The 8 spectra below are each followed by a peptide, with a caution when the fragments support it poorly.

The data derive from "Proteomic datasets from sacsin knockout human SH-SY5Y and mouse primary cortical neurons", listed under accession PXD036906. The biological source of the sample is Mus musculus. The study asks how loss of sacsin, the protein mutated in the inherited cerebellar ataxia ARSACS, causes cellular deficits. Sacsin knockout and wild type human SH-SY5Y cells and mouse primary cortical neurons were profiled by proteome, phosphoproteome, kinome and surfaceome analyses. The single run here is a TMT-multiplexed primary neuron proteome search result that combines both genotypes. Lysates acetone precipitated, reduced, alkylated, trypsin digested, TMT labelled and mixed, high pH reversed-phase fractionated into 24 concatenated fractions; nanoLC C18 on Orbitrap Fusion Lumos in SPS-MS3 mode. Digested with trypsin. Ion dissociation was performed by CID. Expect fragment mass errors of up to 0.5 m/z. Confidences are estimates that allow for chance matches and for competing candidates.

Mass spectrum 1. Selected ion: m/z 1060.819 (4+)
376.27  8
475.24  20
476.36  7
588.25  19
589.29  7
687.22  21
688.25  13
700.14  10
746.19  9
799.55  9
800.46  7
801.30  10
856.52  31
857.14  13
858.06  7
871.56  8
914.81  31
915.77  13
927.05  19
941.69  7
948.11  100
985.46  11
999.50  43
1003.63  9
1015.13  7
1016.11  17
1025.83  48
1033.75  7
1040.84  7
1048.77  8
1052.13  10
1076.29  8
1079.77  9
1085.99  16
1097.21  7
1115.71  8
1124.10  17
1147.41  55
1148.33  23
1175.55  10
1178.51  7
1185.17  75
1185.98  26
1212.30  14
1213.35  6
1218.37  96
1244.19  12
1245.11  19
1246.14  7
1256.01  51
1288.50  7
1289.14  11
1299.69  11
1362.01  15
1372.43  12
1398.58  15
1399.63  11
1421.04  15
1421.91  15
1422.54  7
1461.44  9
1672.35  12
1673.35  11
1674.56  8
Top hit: [TMT6plex]-DSAYFSDNDSEPDK[TMT6plex]K[TMT6plex]PEEVPGTSANALVLVK[TMT6plex] via the M+1 peak [95%]
Interpreted peaks:
376.27  8 = y1
475.24  20 = y2
476.36  7 = y2 13C
588.25  19 = y3
589.29  7 = y3 13C
687.22  21 = y4
688.25  13 = ?
700.14  10 = ?
746.19  9 = ?
799.55  9 = ?
800.46  7 = ?
801.30  10 = ?
856.52  31 = y18+++
857.14  13 = ?
858.06  7 = ?
871.56  8 = y6
914.81  31 = b18+++
915.77  13 = ?
927.05  19 = y16++
941.69  7 = ?
948.11  100 = b19+++
985.46  11 = y7
999.50  43 = y22+++ or b21+++
1003.63  9 = ?
1015.13  7 = ?
1016.11  17 = ?
1025.83  48 = ?
1033.75  7 = ?
1040.84  7 = ?
1048.77  8 = ?
1052.13  10 = ?
1076.29  8 = ?
1079.77  9 = ?
1085.99  16 = ?
1097.21  7 = ?
1115.71  8 = ?
1124.10  17 = ?
1147.41  55 = b26+++
1148.33  23 = ?
1175.55  10 = ?
1178.51  7 = ?
1185.17  75 = b27+++ or b15-H2O++
1185.98  26 = ?
1212.30  14 = ?
1213.35  6 = ?
1218.37  96 = ?
1244.19  12 = b9
1245.11  19 = ?
1246.14  7 = ?
1256.01  51 = b29+++
1288.50  7 = ?
1289.14  11 = ?
1299.69  11 = ?
1362.01  15 = ?
1372.43  12 = ?
1398.58  15 = y12
1399.63  11 = y12 13C
1421.04  15 = b19++
1421.91  15 = ?
1422.54  7 = ?
1461.44  9 = ?
1672.35  12 = b13
1673.35  11 = b13 13C
1674.56  8 = ?

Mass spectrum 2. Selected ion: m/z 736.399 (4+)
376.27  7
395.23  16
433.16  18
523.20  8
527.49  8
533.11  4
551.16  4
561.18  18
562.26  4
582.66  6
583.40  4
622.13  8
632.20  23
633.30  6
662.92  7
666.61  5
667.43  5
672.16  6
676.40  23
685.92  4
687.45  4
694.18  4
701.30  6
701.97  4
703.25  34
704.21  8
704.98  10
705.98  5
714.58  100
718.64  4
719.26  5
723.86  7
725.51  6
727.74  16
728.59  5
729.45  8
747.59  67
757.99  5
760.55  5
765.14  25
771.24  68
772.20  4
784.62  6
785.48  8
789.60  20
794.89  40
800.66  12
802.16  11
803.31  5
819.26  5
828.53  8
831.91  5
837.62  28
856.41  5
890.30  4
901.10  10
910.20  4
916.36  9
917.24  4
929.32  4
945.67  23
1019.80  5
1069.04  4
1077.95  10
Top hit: no peptide assigned

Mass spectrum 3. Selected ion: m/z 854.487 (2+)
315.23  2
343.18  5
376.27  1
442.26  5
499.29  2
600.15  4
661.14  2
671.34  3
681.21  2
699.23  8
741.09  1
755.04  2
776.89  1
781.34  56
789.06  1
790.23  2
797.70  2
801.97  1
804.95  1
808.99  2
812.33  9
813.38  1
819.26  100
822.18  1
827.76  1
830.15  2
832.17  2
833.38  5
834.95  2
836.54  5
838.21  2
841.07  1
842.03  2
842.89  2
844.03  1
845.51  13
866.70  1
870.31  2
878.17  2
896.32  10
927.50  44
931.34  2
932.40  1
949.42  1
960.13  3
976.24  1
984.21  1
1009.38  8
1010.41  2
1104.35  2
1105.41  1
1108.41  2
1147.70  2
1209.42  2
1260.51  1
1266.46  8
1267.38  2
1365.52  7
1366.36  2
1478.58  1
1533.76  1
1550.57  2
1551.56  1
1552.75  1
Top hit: [TMT6plex]-LVGTVLN[Deamidated]GYLC[Carbamidomethyl]LR [99%]
Interpreted peaks:
315.23  2 = ?
343.18  5 = b1
376.27  1 = ?
442.26  5 = b2
499.29  2 = b3
600.15  4 = b4
661.14  2 = ?
671.34  3 = a5
681.21  2 = ?
699.23  8 = b5
741.09  1 = ?
755.04  2 = ?
776.89  1 = ?
781.34  56 = y6
789.06  1 = ?
790.23  2 = ?
797.70  2 = ?
801.97  1 = ?
804.95  1 = ?
808.99  2 = ?
812.33  9 = b6
813.38  1 = b6 13C
819.26  100 = ?
822.18  1 = ?
827.76  1 = ?
830.15  2 = ?
832.17  2 = ?
833.38  5 = ?
834.95  2 = ?
836.54  5 = ?
838.21  2 = ?
841.07  1 = ?
842.03  2 = ?
842.89  2 = ?
844.03  1 = ?
845.51  13 = p-H2O++
866.70  1 = ?
870.31  2 = ?
878.17  2 = ?
896.32  10 = y7
927.50  44 = b7
931.34  2 = ?
932.40  1 = ?
949.42  1 = ?
960.13  3 = ?
976.24  1 = ?
984.21  1 = ?
1009.38  8 = y8
1010.41  2 = y8 13C
1104.35  2 = ?
1105.41  1 = ?
1108.41  2 = ?
1147.70  2 = ?
1209.42  2 = y10
1260.51  1 = ?
1266.46  8 = y11
1267.38  2 = y11 13C
1365.52  7 = y12
1366.36  2 = y12 13C
1478.58  1 = ?
1533.76  1 = ?
1550.57  2 = ?
1551.56  1 = ?
1552.75  1 = ?

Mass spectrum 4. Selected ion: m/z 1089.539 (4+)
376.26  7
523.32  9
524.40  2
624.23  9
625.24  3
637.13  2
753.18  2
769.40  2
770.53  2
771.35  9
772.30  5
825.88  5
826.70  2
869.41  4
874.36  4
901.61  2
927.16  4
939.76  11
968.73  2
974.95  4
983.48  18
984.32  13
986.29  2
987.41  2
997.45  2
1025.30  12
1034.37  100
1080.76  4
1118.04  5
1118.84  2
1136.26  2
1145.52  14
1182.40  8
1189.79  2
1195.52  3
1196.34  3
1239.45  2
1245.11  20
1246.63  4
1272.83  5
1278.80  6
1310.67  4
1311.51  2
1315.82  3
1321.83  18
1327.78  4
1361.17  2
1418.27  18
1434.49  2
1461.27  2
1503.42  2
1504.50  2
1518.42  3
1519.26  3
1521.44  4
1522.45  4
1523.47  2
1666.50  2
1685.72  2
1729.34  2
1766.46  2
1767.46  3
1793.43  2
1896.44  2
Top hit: [TMT6plex]-EALK[TMT6plex]DEYDDLSDLTPAQQETLSDW[Dioxidation]DSQFTFK[TMT6plex] [85%]
Interpreted peaks:
376.26  7 = y1
523.32  9 = y2
524.40  2 = y2 13C
624.23  9 = y3
625.24  3 = y3 13C
637.13  2 = ?
753.18  2 = ?
769.40  2 = ?
770.53  2 = ?
771.35  9 = y4
772.30  5 = y4 13C
825.88  5 = b10++
826.70  2 = ?
869.41  4 = b11++
874.36  4 = ?
901.61  2 = ?
927.16  4 = b12++
939.76  11 = ?
968.73  2 = ?
974.95  4 = ?
983.48  18 = b13++
984.32  13 = ?
986.29  2 = ?
987.41  2 = ?
997.45  2 = ?
1025.30  12 = ?
1034.37  100 = b14++
1080.76  4 = ?
1118.04  5 = b16++
1118.84  2 = ?
1136.26  2 = ?
1145.52  14 = y17++
1182.40  8 = b17++
1189.79  2 = ?
1195.52  3 = y18++
1196.34  3 = ?
1239.45  2 = ?
1245.11  20 = ?
1246.63  4 = ?
1272.83  5 = ?
1278.80  6 = ?
1310.67  4 = b19++
1311.51  2 = ?
1315.82  3 = ?
1321.83  18 = ?
1327.78  4 = ?
1361.17  2 = ?
1418.27  18 = ?
1434.49  2 = ?
1461.27  2 = ?
1503.42  2 = ?
1504.50  2 = ?
1518.42  3 = ?
1519.26  3 = ?
1521.44  4 = y10
1522.45  4 = y10 13C
1523.47  2 = ?
1666.50  2 = ?
1685.72  2 = b25++
1729.34  2 = ?
1766.46  2 = ?
1767.46  3 = ?
1793.43  2 = ?
1896.44  2 = ?

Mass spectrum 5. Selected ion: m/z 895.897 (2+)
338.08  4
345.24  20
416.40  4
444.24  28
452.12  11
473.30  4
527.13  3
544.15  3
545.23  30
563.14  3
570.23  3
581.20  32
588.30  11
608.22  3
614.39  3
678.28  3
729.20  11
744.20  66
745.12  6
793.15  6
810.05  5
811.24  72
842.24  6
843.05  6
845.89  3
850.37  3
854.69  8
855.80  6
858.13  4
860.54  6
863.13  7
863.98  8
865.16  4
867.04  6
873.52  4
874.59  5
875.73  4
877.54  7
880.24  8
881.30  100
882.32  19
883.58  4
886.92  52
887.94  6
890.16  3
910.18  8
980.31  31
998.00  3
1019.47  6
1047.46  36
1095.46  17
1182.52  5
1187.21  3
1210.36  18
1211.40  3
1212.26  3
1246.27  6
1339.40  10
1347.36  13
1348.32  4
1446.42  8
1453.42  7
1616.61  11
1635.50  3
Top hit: [TMT6plex]-DVTC[Trioxidation]DVHYENYR [90%]
Interpreted peaks:
338.08  4 = y2
345.24  20 = b1
416.40  4 = ?
444.24  28 = b2
452.12  11 = y3
473.30  4 = ?
527.13  3 = b3-H2O
544.15  3 = ?
545.23  30 = b3
563.14  3 = y4-H2O
570.23  3 = ?
581.20  32 = y4
588.30  11 = ?
608.22  3 = ?
614.39  3 = ?
678.28  3 = b4-H2O
729.20  11 = ?
744.20  66 = y5
745.12  6 = y5 13C
793.15  6 = b5-H2O
810.05  5 = ?
811.24  72 = b5
842.24  6 = ?
843.05  6 = ?
845.89  3 = ?
850.37  3 = ?
854.69  8 = ?
855.80  6 = ?
858.13  4 = ?
860.54  6 = ?
863.13  7 = ?
863.98  8 = ?
865.16  4 = ?
867.04  6 = ?
873.52  4 = ?
874.59  5 = ?
875.73  4 = ?
877.54  7 = ?
880.24  8 = ?
881.30  100 = y6
882.32  19 = y6 13C
883.58  4 = ?
886.92  52 = p-H2O++
887.94  6 = ?
890.16  3 = ?
910.18  8 = b6
980.31  31 = y7
998.00  3 = ?
1019.47  6 = a7
1047.46  36 = b7
1095.46  17 = y8
1182.52  5 = a8
1187.21  3 = ?
1210.36  18 = b8
1211.40  3 = b8 13C
1212.26  3 = ?
1246.27  6 = y9
1339.40  10 = b9
1347.36  13 = y10
1348.32  4 = y10 13C
1446.42  8 = y11
1453.42  7 = b10
1616.61  11 = b11
1635.50  3 = ?

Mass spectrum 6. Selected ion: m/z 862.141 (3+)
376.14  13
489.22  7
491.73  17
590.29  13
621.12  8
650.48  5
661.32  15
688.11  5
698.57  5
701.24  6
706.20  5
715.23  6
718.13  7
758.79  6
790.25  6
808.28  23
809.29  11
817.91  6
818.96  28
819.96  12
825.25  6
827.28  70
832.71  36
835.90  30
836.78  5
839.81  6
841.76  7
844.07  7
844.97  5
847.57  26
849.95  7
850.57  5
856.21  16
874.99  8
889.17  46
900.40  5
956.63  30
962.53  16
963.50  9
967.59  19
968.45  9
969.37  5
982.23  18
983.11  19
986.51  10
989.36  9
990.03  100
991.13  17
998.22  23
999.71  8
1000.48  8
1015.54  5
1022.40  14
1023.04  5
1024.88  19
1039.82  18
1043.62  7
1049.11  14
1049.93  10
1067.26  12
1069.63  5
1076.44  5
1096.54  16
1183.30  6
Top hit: [TMT6plex]-YLN[Deamidated]NVIESHTDFIFATIK[TMT6plex] [60%] / [TMT6plex]-YLNN[Deamidated]VIESHTDFIFATIK[TMT6plex] [35%]
The fragments leave the site open.
Interpreted peaks under the best match:
376.14  13 = y1
489.22  7 = y2
491.73  17 = ?
590.29  13 = y3
621.12  8 = b3
650.48  5 = ?
661.32  15 = y4
688.11  5 = ?
698.57  5 = ?
701.24  6 = b10++
706.20  5 = ?
715.23  6 = ?
718.13  7 = ?
758.79  6 = b11++
790.25  6 = ?
808.28  23 = y5
809.29  11 = y5 13C
817.91  6 = ?
818.96  28 = ?
819.96  12 = ?
825.25  6 = ?
827.28  70 = ?
832.71  36 = b12++
835.90  30 = ?
836.78  5 = ?
839.81  6 = ?
841.76  7 = ?
844.07  7 = ?
844.97  5 = ?
847.57  26 = ?
849.95  7 = ?
850.57  5 = ?
856.21  16 = p-H2O+++
874.99  8 = ?
889.17  46 = b13++
900.40  5 = ?
956.63  30 = ?
962.53  16 = b14++
963.50  9 = ?
967.59  19 = ?
968.45  9 = ?
969.37  5 = ?
982.23  18 = ?
983.11  19 = ?
986.51  10 = ?
989.36  9 = ?
990.03  100 = ?
991.13  17 = ?
998.22  23 = b15++
999.71  8 = ?
1000.48  8 = ?
1015.54  5 = ?
1022.40  14 = ?
1023.04  5 = ?
1024.88  19 = ?
1039.82  18 = ?
1043.62  7 = ?
1049.11  14 = ?
1049.93  10 = ?
1067.26  12 = ?
1069.63  5 = ?
1076.44  5 = b7
1096.54  16 = ?
1183.30  6 = ?

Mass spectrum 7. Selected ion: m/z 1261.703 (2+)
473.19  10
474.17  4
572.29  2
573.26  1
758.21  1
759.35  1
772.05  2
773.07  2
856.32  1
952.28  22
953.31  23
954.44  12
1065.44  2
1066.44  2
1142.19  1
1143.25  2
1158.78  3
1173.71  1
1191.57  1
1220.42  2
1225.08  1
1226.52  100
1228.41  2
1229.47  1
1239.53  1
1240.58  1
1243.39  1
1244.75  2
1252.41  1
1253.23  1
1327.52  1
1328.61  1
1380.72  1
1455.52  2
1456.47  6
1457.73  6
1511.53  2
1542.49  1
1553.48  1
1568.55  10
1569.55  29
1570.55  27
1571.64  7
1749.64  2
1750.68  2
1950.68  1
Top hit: [TMT6plex]-NEPTTPSWLAEIPPWVPK[TMT6plex] via the M+2 peak [55%] / [TMT6plex]-N[Deamidated]EPTTPSWLAEIPPWVPK[TMT6plex] via the M+1 peak [15%]
The 1 Da shift has two readings: isotope or deamidation.
Interpreted peaks under the best match:
473.19  10 = y2 or b2
474.17  4 = ?
572.29  2 = ?
573.26  1 = ?
758.21  1 = ?
759.35  1 = ?
772.05  2 = b5
773.07  2 = ?
856.32  1 = ?
952.28  22 = y6
953.31  23 = ?
954.44  12 = ?
1065.44  2 = y7
1066.44  2 = ?
1142.19  1 = ?
1143.25  2 = ?
1158.78  3 = ?
1173.71  1 = ?
1191.57  1 = ?
1220.42  2 = ?
1225.08  1 = ?
1226.52  100 = ?
1228.41  2 = ?
1229.47  1 = ?
1239.53  1 = ?
1240.58  1 = ?
1243.39  1 = ?
1244.75  2 = ?
1252.41  1 = ?
1253.23  1 = ?
1327.52  1 = ?
1328.61  1 = ?
1380.72  1 = ?
1455.52  2 = b11
1456.47  6 = ?
1457.73  6 = ?
1511.53  2 = ?
1542.49  1 = ?
1553.48  1 = ?
1568.55  10 = b12
1569.55  29 = ?
1570.55  27 = ?
1571.64  7 = ?
1749.64  2 = ?
1750.68  2 = ?
1950.68  1 = ?

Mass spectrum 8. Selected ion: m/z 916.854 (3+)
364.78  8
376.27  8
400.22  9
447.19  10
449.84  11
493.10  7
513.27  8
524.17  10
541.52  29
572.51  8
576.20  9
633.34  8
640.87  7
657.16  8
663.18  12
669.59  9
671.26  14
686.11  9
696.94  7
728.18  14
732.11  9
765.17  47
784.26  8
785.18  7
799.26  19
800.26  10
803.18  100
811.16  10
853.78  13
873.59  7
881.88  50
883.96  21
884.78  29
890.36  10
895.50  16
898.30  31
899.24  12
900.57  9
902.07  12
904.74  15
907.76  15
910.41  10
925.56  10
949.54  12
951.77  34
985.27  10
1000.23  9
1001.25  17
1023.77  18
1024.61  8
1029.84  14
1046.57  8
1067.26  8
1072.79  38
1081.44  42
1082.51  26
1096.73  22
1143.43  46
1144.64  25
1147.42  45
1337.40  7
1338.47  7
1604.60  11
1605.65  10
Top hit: [TMT6plex]-AAATLAAVSGTPGLGAQPAELGTHK[TMT6plex] via the M+1 peak [99%]
Interpreted peaks:
364.78  8 = b6++
376.27  8 = y1
400.22  9 = b7++
447.19  10 = ?
449.84  11 = ?
493.10  7 = ?
513.27  8 = y2
524.17  10 = ?
541.52  29 = ?
572.51  8 = ?
576.20  9 = ?
633.34  8 = ?
640.87  7 = ?
657.16  8 = b5
663.18  12 = ?
669.59  9 = ?
671.26  14 = y4
686.11  9 = ?
696.94  7 = b14-H2O++
728.18  14 = b6
732.11  9 = ?
765.17  47 = ?
784.26  8 = y5
785.18  7 = ?
799.26  19 = b7
800.26  10 = b7 13C
803.18  100 = y14++
811.16  10 = ?
853.78  13 = y15++
873.59  7 = ?
881.88  50 = y16++
883.96  21 = ?
884.78  29 = ?
890.36  10 = ?
895.50  16 = ?
898.30  31 = b8
899.24  12 = b8 13C
900.57  9 = ?
902.07  12 = ?
904.74  15 = ?
907.76  15 = ?
910.41  10 = p-H2O+++
925.56  10 = y17++
949.54  12 = ?
951.77  34 = ?
985.27  10 = b9
1000.23  9 = ?
1001.25  17 = ?
1023.77  18 = ?
1024.61  8 = ?
1029.84  14 = b21-H2O++
1046.57  8 = ?
1067.26  8 = b22++
1072.79  38 = ?
1081.44  42 = y8
1082.51  26 = y8 13C
1096.73  22 = ?
1143.43  46 = b11
1144.64  25 = ?
1147.42  45 = ?
1337.40  7 = y11
1338.47  7 = y11 13C
1604.60  11 = y14
1605.65  10 = y14 13C